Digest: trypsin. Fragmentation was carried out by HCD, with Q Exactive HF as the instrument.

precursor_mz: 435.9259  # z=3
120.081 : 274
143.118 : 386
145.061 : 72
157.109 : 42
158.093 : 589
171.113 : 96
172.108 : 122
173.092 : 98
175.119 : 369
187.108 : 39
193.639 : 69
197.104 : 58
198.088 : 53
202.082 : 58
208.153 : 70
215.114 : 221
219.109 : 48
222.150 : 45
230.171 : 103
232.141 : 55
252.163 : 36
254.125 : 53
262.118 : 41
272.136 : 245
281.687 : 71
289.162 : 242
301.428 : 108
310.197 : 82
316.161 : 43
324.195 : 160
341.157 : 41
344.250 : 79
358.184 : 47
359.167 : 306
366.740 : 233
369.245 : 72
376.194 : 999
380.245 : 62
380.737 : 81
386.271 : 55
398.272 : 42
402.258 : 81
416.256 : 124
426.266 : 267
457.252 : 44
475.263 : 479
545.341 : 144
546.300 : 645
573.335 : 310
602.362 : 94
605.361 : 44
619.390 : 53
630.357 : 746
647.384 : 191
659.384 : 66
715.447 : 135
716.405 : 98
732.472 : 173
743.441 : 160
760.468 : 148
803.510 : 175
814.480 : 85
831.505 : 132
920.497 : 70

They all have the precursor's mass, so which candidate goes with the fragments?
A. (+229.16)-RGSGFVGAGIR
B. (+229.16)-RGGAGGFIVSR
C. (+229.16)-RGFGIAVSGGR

Best fit: C

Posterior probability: 99%
Fragment annotation:
175.12: y1
232.14: y2
289.16: y3
376.19: y4
475.26: y5
546.30: y6
659.38: y7
716.41: y8
920.50: y10
386.27: b1
193.64: b1^2
222.15: b2^2
647.38: b4
324.20: b4^2
760.47: b5
380.74: b5^2
831.51: b6
416.26: b6^2
157.11: y1-H2O
158.09: y1-NH3
215.11: y2-NH3
272.14: y3-NH3
358.18: y4-H2O
359.17: y4-NH3
457.25: y5-H2O
426.27: b2-NH3
573.34: b3-NH3
630.36: b4-NH3
743.44: b5-NH3
814.48: b6-NH3
619.39: a4
732.47: a5
803.51: a6
143.12: GI-CO internal
145.06: SG internal
171.11: GI internal
187.11: VS internal
202.08: SGG internal
262.12: GFG internal
120.08: F immonium
230.17: whole tag